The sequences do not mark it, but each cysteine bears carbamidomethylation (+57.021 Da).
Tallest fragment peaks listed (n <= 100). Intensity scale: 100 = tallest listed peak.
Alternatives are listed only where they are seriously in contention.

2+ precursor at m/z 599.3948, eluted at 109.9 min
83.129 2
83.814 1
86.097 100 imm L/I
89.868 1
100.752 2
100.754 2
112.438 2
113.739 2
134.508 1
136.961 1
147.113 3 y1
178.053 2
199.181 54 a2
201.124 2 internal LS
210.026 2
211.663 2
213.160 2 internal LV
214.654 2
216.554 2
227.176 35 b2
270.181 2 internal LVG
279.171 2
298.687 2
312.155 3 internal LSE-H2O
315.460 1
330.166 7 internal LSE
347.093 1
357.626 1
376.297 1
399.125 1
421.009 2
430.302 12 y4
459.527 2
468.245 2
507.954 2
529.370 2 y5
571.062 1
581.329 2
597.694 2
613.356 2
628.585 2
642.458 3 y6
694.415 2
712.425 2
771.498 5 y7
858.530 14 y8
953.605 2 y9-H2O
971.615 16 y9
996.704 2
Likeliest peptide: ILLSELVGLLK, 99%
Modifications: none
Molecular formula: C57H104N12O15
Backbone bonds with an ion: 7 of 10
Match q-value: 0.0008

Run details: Peptides were produced with trypsin as the protease. The experiment used Q Exactive as its mass spectrometer.